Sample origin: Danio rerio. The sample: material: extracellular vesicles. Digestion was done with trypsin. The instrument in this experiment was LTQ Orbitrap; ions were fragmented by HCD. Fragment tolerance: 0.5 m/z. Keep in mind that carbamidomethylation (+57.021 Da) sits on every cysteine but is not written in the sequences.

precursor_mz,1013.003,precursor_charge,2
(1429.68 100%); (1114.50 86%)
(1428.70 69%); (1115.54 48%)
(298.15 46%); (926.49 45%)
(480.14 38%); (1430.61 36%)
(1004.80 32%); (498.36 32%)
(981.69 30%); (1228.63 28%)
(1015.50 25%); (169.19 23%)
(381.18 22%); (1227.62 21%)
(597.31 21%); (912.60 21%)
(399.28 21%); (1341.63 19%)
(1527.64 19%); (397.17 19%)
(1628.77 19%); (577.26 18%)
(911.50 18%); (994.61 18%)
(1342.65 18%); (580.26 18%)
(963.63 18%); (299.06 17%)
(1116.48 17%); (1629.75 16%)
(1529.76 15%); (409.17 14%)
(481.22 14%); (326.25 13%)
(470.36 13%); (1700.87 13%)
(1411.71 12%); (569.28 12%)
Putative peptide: VPEATVSNLTPNETYSFR
Confidence: secure
Also possible: n/a
Chemical formula: C89H137N23O31 | Intensity explained: 62% | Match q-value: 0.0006 | Protein: Titin isoform X1 (ttn.1, A0AC58GHJ4) | Protein's organism: Danio rerio | Observed mass: 2023.991 Da | Residues whose order the peaks leave open: P2-E3, T10-Y15, S16-R18
Fragment matches: 169.19 (a2) | 298.15 (a3) | 326.25 (b3) | 397.17 (b4) | 409.17 (y3) | 470.36 (a5) | 480.14 (b5-H2O) | 481.22 (b5-H2O isotope) | 498.36 (b5) | 569.28 (a6) | 580.26 (b6-NH3) | 597.31 (b6) | 911.50 (b9) | 963.63 (y17 2+) | 994.61 (b10-H2O) | 1004.80 (parent-NH3 2+) | 1114.50 (y9) | 1115.54 (y9 isotope) | 1227.62 (y10) | 1341.63 (y11) | 1342.65 (y11 isotope) | 1411.71 (y12-NH3) | 1428.70 (y12) | 1527.64 (y13) | 1628.77 (y14) | 1629.75 (y14 isotope)